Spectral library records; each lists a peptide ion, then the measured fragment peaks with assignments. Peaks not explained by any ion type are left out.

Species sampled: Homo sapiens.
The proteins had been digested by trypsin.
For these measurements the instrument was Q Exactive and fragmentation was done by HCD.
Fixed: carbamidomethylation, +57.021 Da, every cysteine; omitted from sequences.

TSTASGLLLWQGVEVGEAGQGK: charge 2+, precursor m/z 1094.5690
-----
pic 101.07 / 77 "immonium Q"
pic 129.07 / 108 "internal AG"
pic 129.10 / 391 "y1-18"
pic 130.09 / 66 "y1-17"
pic 145.10 / 71 "internal TA-28"
pic 147.11 / 161 "y1"
pic 157.10 / 78 "internal GV"
pic 159.08 / 77 "internal AS"
pic 159.09 / 363 "immonium W"
pic 171.08 / 177 "b2-18"
pic 171.11 / 77 "internal GL"
pic 173.09 / 65 "internal TA"
pic 186.09 / 100 "internal QG"
pic 186.12 / 80 "y2-18"
pic 187.07 / 227 "internal GE"
pic 189.09 / 72 "b2"
pic 201.12 / 79 "internal VE-28"
pic 204.13 / 554 "y2"
pic 229.12 / 69 "internal VE"
pic 240.13 / 91 "internal SGL-18"
pic 257.13 / 94 "internal AGQ"
pic 258.11 / 167 "internal GEA"
pic 258.15 / 291 "internal SGL"
pic 272.12 / 299 "b3-18"
pic 284.20 / 97 "internal GLL"
pic 286.14 / 198 "internal GVE"
pic 314.18 / 104 "y3-18"
pic 315.17 / 196 "y3-17"
pic 317.15 / 165 "internal TASG"
pic 329.18 / 171 "internal ASGL"
pic 332.19 / 68 "y3"
pic 343.16 / 84 "b4-18"
pic 371.23 / 207 "internal SGLL"
pic 385.21 / 101 "internal GVEV"
pic 389.21 / 538 "y4"
pic 443.23 / 65 "y5-17"
pic 460.25 / 722 "y5"
pic 487.21 / 226 "b6-18"
pic 589.30 / 217 "y6"
pic 590.31 / 81 "a7"
pic 600.30 / 274 "b7-18"
pic 618.31 / 65 "b7"
pic 646.32 / 999 "y7"
pic 713.38 / 264 "b8-18"
pic 731.39 / 89 "b8"
pic 745.39 / 402 "y8"
pic 856.41 / 101 "y9-18"
pic 874.42 / 270 "y9"
pic 973.50 / 65 "y10"
pic 1030.52 / 655 "y11"
pic 1140.57 / 74 "y12-18"
pic 1141.55 / 251 "y12-17"
pic 1344.66 / 255 "y13"
pic 1457.74 / 78 "y14"
-----
Confidence: high, 99%

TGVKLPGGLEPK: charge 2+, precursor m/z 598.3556
-----
pic 101.11 / 34 "immonium K"
pic 102.06 / 33 "immonium E"
pic 129.10 / 999 "y1-18"
pic 130.09 / 64 "y1-17"
pic 131.08 / 28 "a2"
pic 143.12 / 22 "internal GL-28"
pic 147.11 / 144 "y1"
pic 155.08 / 33 "internal PG"
pic 159.08 / 105 "b2"
pic 171.11 / 12 "internal GL"
pic 212.10 / 125 "internal PGG"
pic 226.15 / 126 "y2-18"
pic 227.14 / 25 "y2-17"
pic 228.14 / 23 "internal GGL"
pic 228.17 / 79 "internal VK"
pic 240.13 / 12 "b3-18"
pic 242.19 / 12 "internal KL"
pic 243.13 / 10 "internal LE"
pic 244.17 / 434 "y2"
pic 258.14 / 57 "b3"
pic 300.16 / 11 "internal GLE"
pic 325.19 / 130 "internal LPGG"
pic 349.20 / 22 "y7^2"
pic 355.20 / 142 "y3-18"
pic 357.18 / 23 "internal GGLE"
pic 386.24 / 49 "b4"
pic 398.28 / 10 "internal GVKL"
pic 454.23 / 323 "internal PGGLE"
pic 471.33 / 47 "a5"
pic 481.31 / 140 "b5-18"
pic 499.32 / 206 "b5"
pic 539.32 / 14 "y11-17^2"
pic 543.31 / 11 "y5"
pic 600.34 / 38 "y6"
pic 679.38 / 30 "y7-18"
pic 697.39 / 471 "y7"
pic 710.42 / 36 "b8"
pic 810.47 / 114 "y8"
pic 823.50 / 13 "b9"
pic 938.57 / 51 "y9"
pic 952.54 / 36 "b10"
-----
Confidence: high, 99%

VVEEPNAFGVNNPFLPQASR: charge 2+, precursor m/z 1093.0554
-----
pic 120.08 / 38 "immonium F"
pic 171.15 / 260 "a2"
pic 175.12 / 47 "y1"
pic 199.14 / 184 "b2"
pic 212.10 / 237 "internal PN"
pic 227.10 / 39 "internal EP"
pic 262.15 / 42 "y2"
pic 283.14 / 342 "internal PNA"
pic 541.28 / 53 "y5-17"
pic 558.30 / 999 "y5"
pic 671.38 / 58 "y6"
pic 915.50 / 414 "y8"
pic 1029.54 / 73 "y9"
pic 1143.59 / 158 "y10"
pic 1299.69 / 152 "y12"
pic 1446.74 / 70 "y13"
-----
Confidence: high, 99%

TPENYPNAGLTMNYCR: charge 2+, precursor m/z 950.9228
-----
pic 102.06 / 226 "immonium E"
pic 112.09 / 99 "immonium R-17"
pic 133.04 / 110 "immonium C(cam)"
pic 136.08 / 408 "immonium Y"
pic 158.09 / 111 "y1-17"
pic 171.11 / 367 "a2"
pic 175.12 / 567 "y1"
pic 199.11 / 576 "b2"
pic 310.14 / 298 "b3-18"
pic 328.15 / 309 "b3"
pic 335.15 / 99 "y2"
pic 425.17 / 113 "b4-17"
pic 442.19 / 447 "b4"
pic 577.26 / 258 "a5"
pic 605.26 / 181 "b5"
pic 612.26 / 134 "y4"
pic 743.30 / 115 "y5"
pic 844.35 / 211 "y6"
pic 957.44 / 148 "y7"
pic 1014.46 / 330 "y8"
pic 1085.49 / 210 "y9"
pic 1199.53 / 140 "y10"
pic 1296.59 / 999 "y11"
-----
Confidence: high, 99%